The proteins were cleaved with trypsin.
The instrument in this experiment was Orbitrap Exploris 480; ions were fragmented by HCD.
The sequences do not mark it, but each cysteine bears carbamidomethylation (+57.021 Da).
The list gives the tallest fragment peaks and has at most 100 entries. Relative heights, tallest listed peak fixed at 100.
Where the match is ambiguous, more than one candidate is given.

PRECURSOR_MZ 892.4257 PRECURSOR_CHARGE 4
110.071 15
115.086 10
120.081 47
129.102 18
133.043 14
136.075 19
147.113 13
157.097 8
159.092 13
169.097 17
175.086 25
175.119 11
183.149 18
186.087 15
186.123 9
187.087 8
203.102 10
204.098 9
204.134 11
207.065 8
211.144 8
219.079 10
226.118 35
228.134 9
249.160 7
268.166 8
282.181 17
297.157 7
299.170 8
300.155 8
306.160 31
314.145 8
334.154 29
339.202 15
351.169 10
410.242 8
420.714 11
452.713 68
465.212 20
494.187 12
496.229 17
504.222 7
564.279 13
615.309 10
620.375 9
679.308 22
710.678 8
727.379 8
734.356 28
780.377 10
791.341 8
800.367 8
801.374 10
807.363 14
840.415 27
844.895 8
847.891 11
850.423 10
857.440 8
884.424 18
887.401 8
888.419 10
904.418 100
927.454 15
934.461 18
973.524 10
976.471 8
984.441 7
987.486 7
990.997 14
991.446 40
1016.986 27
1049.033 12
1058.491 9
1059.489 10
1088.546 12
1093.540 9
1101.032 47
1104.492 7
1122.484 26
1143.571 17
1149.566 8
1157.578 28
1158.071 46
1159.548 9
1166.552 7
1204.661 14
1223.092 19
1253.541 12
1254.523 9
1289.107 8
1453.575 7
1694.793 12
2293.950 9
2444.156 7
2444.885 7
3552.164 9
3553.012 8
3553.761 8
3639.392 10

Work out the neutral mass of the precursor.
(m/z − 1.00728) × 4 = 3565.674 Da.

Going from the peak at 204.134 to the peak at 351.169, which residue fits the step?
The match is methionine (M) with oxidation: gap 147.035, residue mass 147.035.

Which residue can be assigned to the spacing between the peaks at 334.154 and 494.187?
The residue matching the gap of 160.033 is cysteine (C) with carbamidomethylation, residue mass 160.031.

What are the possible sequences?
- FWCTWQTDRGDKLPLGAPALMMSPQDVNM[+15.9949]GK | confident, 99%

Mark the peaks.
  904.418 y8
  452.713 y8^2
  1101.032 b19^2
  120.081 imm. F
  1158.071 b20^2+i
  991.446 y9
  226.118 internal-PQ
  306.160 a2
  334.154 b2
  1157.578 b20^2
  734.356 b19^3
  1016.986 b17^2
  840.415 y8-CH4SO
  1122.484 y10
  679.308 y6
  465.212 y4
  1223.092 b21^2
  183.149 internal-LP-CO
  129.102 y1-H2O
  1143.571 y22^2
  169.097 internal-AP
  282.181 internal-PAL
  496.229 y9^2
  927.454 y9-CH4SO
  339.202 internal-PLGA
  807.363 y7
  133.043 imm. C(cam)
  147.113 y1
  564.279 y5
  159.092 imm. W
  1694.793 b13
  1253.541 y11
  494.187 b3
  1049.033 y20-NH3^2
  420.714 y8-CH4SO^2
  204.134 y2
  847.891 b13^2
  615.309 y6-CH4SO
  219.079 internal-MS
  351.169 y3
  888.419 y17^2
  1059.489 y10-CH4SO+i
  186.123 y2-H2O
  1058.491 y10-CH4SO
  887.401 y8-NH3
  211.144 internal-LP
  268.166 internal-PLG
  710.678 b18^3
  791.341 b12^2
  1453.575 b11
  1104.492 y10-H2O
  297.157 internal-GAPA

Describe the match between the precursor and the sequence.
Calculated m/z: 892.4226; error: +3.4 ppm.

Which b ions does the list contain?
b2, b3, b11, b12, b13, b17, b18, b19, b20 and b21.

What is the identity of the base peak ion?
m/z 904.418 represents y8, namely the last 8 residues (PQDVNMGK), charge 1+.